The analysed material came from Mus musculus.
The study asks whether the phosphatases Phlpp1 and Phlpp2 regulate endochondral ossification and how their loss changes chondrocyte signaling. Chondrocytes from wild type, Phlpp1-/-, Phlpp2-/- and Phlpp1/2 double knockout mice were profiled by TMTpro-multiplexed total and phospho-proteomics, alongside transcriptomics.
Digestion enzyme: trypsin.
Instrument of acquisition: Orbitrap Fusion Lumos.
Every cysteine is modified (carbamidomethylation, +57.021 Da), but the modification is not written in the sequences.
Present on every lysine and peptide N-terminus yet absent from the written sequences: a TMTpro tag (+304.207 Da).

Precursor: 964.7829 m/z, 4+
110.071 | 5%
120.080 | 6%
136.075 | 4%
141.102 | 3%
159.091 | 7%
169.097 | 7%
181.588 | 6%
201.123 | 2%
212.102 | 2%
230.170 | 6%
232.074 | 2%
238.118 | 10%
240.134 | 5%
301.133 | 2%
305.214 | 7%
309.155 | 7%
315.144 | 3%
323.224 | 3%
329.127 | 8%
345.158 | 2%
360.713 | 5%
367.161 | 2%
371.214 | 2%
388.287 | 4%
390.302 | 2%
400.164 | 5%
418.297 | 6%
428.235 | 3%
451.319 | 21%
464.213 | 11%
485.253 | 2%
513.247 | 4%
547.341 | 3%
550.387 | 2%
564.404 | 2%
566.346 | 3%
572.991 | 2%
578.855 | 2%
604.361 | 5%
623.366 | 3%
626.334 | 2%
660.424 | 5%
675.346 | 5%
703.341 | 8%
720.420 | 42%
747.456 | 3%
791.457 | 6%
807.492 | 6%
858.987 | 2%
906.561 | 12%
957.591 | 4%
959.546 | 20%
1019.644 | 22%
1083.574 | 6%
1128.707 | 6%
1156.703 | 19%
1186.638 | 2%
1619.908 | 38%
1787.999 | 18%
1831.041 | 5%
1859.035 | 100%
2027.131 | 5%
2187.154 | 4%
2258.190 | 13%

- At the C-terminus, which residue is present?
  Lysine, i.e. K.

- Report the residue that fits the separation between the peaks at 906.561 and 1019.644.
  With a residue mass of 113.084, leucine or isoleucine (L/I) matches the gap of 113.083.

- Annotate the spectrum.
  [(451.319, "y1 +K"), (566.346, "y2 +D"), (623.366, "y3 +G"), (720.420, "y4 +P"), (360.713, "y4(2+)"), (791.457, "y5 +A"), (959.546, "y7 +PA"), (418.297, "b1 +L"), (547.341, "b2 +E"), (660.424, "b3 +L"), (807.492, "b4 +F"), (906.561, "b5 +V"), (1019.644, "b6 +L"), (1156.703, "b7 +H"), (578.855, "b7(2+)"), (1619.908, "b12"), (858.987, "b13(2+) +P"), (1787.999, "b14 +A"), (1859.035, "b15 +A"), (2027.131, "b17 +PA"), (2187.154, "b18 +C"), (2258.190, "b19 +A"), (390.302, "a1"), (1128.707, "a7"), (1831.041, "a15"), (141.102, "internal-PA-CO"), (169.097, "internal-PA"), (232.074, "internal-AC"), (240.134, "internal-PAA"), (315.144, "internal-WQ"), (329.127, "internal-PAC"), (345.158, "internal-CAL"), (367.161, "internal-PPGD"), (400.164, "internal-APAC"), (464.213, "internal-PPPGD"), (513.247, "internal-PACAL"), (626.334, "internal-PACALL"), (110.071, "H immonium"), (120.080, "F immonium"), (159.091, "W immonium"), (305.214, "tag ion")]

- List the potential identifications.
  LELFVLHPPPGDPAAPACALLVWQPAAPGDK (secure)